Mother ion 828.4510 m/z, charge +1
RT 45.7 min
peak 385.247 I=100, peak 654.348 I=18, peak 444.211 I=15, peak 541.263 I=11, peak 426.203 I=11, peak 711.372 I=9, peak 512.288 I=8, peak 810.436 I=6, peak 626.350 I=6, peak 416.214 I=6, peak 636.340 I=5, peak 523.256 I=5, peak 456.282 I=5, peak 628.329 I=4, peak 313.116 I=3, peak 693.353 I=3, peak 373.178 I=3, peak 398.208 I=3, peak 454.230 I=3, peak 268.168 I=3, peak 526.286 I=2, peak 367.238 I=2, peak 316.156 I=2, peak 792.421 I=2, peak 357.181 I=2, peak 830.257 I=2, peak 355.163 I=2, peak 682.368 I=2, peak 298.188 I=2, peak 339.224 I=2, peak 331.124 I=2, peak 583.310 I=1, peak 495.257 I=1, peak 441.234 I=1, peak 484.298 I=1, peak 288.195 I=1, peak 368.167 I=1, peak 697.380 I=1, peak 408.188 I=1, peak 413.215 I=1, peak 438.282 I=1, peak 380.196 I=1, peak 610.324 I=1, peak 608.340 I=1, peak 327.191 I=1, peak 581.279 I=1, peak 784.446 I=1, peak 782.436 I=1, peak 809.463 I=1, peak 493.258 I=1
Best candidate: SLDGAPIGV (prob. 99%)
Elemental formula: C36H61N9O13; Protein's organism: Homo sapiens; Order taken from the database: S1-L2
Peaks accounted for: 288.195 y3, 385.247 y4, 456.282 y5, 628.329 y7, 316.156 b3, 373.178 b4, 444.211 b5, 541.263 b6, 654.348 b7, 711.372 b8, 367.238 y4-H2O, 610.324 y7-H2O, 355.163 b4-H2O, 426.203 b5-H2O, 523.256 b6-H2O, 636.340 b7-H2O, 693.353 b8-H2O, 416.214 a5, 626.350 a7, 810.436 precursor-H2O, 268.168 PIG internal, 357.181 LDGA internal

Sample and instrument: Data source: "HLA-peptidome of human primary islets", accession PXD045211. The sample was sourced from Homo sapiens. Sample conditions: material: pancreatic islets; clinical group: non-diabetic donor; treatment: none (untreated); extract: HLA class I-bound peptides (W6/32 immunoprecipitation). Protease digestion: not performed. MS used: timsTOF SCP.